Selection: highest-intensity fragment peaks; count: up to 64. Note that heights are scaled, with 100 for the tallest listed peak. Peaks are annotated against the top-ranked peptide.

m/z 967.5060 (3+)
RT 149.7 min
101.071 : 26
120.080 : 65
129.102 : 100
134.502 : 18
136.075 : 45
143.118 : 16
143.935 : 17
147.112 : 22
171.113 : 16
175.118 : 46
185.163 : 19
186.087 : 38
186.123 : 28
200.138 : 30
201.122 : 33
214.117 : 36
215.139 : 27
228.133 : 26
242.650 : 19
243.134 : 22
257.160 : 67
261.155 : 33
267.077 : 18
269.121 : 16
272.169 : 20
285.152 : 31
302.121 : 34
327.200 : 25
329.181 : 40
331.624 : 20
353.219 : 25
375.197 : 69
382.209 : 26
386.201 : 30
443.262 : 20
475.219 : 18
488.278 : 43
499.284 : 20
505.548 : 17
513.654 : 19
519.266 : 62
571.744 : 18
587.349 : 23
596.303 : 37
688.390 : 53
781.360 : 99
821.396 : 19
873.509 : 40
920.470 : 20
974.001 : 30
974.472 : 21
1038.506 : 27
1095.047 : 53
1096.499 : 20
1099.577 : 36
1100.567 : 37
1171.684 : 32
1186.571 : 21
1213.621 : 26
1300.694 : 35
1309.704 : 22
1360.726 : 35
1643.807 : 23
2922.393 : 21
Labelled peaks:
* 147.11 = y1 +K
* 261.16 = y2 +N
* 375.20 = y3 +N
* 488.28 = y4 +I
* 587.35 = y5 +V
* 688.39 = y6 +T
* 873.51 = y7 +K(cam)
* 1171.68 = y10 +NAL
* 1300.69 = y11 +E
* 974.00 = y17++
* 1038.51 = y18++ +E
* 1095.05 = y19++ +L
* 186.09 = b3 +GAG
* 285.15 = b4 +V
* 386.20 = b5 +T
* 499.28 = b6 +L
* 129.10 = y1-H2O
* 596.30 = b7-NH3
* 101.07 = a2
* 257.16 = a4
* 228.13 = internal AGV
* 327.20 = internal LNV
* 329.18 = internal TLN
* 475.22 = internal LEMT
Assignment: GAGVTLNVLEMTADDLENALK(cam)TVINNK - high, 90%
Modifications: carbamidomethylation on K21
Monoisotopic mass: 2899.4961 Da
Mass error: +0.0 ppm
Explained intensity: 45%
Bond coverage: 16 of 26
Precursor neutral mass: 2899.496 Da
Order not fixed by the main ion series: G1-G3, N7-V8, M11-L16, N18-L20

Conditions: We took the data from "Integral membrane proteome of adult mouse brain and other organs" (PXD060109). Derived from Mus musculus. Recorded for this sample: genotype: wild type; material: bladder; extract: integral membrane fraction (carbonate-extracted); time: adult. Enzyme: trypsin.